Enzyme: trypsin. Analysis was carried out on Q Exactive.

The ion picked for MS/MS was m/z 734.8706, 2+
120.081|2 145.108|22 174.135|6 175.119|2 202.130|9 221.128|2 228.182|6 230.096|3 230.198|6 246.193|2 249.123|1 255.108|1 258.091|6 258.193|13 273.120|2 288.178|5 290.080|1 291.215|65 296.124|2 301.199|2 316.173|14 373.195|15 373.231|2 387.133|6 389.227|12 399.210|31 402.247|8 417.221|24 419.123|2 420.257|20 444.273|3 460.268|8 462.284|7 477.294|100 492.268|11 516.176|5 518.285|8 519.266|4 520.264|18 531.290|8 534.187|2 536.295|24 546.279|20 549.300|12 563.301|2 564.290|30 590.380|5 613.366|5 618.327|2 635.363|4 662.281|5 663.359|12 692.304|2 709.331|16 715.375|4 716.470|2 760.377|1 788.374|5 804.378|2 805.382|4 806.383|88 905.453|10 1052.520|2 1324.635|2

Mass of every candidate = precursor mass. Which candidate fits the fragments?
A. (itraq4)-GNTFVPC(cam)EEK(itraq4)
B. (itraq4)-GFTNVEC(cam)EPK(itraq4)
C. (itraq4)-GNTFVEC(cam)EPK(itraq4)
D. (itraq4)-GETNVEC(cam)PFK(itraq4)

A

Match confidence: very strong
Peak assignments: 120.081 = Imm-F, 145.108 = tag ion, 174.135 = a1, 202.130 = b1, 221.128 = int TF-CO, 230.096 = int PC(cam)-CO, 249.123 = int TF, 258.091 = int PC(cam), 288.178 = a2, 290.080 = int C(cam)E, 291.215 = y1, 316.173 = b2, 387.133 = int PC(cam)E, 389.227 = a3, 399.210 = b3-H2O, 402.247 = y2-H2O, 417.221 = b3, 419.123 = int C(cam)EE, 420.257 = y2, 516.176 = int PC(cam)EE, 531.290 = y3-H2O, 536.295 = a4, 546.279 = b4-H2O, 549.300 = y3, 564.290 = b4, 635.363 = a5, 663.359 = b5, 692.304 = y4-NH3, 709.331 = y4, 788.374 = y5-H2O, 806.383 = y5, 905.453 = y6, 1052.520 = y7